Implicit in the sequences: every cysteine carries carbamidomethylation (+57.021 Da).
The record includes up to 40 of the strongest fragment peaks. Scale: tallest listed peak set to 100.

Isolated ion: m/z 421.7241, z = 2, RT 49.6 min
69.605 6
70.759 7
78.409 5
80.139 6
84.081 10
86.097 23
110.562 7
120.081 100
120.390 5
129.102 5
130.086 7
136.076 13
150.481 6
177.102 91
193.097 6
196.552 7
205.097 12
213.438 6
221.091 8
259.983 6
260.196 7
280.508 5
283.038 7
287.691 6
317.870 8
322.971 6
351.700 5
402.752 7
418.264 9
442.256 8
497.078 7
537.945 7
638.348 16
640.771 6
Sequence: GFGYGTLK, 90%
Modifications: none
Theoretical neutral mass: 841.4334 Da
Precursor mass error: +0.3 ppm
Intensity explained: 70%
Bond coverage: 3 of 7
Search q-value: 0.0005
Protein match: Non-selective voltage-gated ion channel VDAC3 (vdac3, A0A671YLA6)
Measured neutral mass: 841.434 Da
Residues the ladder does not order: G1-F2, G3-Y4, G5-T6, L7-K8
Interpreted peaks:
  260.196 y2
  418.264 y4
  638.348 y6
  205.097 b2
  129.102 y1-H2O
  130.086 y1-NH3
  177.102 a2
  193.097 internal GY-CO
  221.091 internal GY
  84.081 imm. K-NH3
  86.097 imm. L/I
  120.081 imm. F
  136.076 imm. Y

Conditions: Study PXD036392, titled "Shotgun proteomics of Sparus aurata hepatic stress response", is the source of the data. The sample material stems from Sparus aurata. Experimental condition: material: liver; trial: overcrowding; time: 54 days. Proteolysis was carried out with trypsin. Instrument = Q Exactive.